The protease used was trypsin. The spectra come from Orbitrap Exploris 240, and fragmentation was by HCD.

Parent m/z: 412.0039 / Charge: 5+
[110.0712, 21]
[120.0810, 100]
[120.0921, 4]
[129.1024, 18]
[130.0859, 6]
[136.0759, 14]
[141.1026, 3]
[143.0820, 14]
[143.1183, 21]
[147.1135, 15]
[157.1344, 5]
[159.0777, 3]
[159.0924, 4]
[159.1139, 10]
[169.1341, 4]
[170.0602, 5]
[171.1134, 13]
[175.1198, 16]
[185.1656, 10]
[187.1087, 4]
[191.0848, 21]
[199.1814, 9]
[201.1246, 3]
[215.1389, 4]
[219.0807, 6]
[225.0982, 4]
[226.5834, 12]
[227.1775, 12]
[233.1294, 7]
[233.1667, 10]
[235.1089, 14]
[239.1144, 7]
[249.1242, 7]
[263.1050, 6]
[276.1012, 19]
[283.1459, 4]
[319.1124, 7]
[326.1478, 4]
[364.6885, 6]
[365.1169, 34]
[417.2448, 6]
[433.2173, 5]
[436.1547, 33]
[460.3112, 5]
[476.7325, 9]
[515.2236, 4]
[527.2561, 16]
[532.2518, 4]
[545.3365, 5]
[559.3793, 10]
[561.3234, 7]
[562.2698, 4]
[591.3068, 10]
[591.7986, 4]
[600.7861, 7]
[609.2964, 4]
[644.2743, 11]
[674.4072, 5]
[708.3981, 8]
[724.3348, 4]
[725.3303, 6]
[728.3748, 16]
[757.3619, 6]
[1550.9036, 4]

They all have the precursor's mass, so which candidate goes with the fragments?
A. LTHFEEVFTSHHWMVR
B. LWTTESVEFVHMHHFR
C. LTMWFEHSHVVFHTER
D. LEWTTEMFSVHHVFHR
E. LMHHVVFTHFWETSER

A: LTHFEEVFTSHHWMVR. Matched b and y ions by option: 10 for A, 1 for B, 3 for C, 1 for D and 1 for E.

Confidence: 99%
Peak assignments:
ion	m/z
y1	175.1198
y4	591.3068
y5	728.3748
y5^2+	364.6885
y6^2+	433.2173
y7^2+	476.7325
y8^2+	527.2561
y9^2+	600.7861
b2	215.1389
b6	757.3619
b12-H2O^2+	724.3348
int(TSH)	326.1478
int(THFE)	515.2236
imm(H)	110.0712
imm(F)	120.0810
imm(W)	159.0924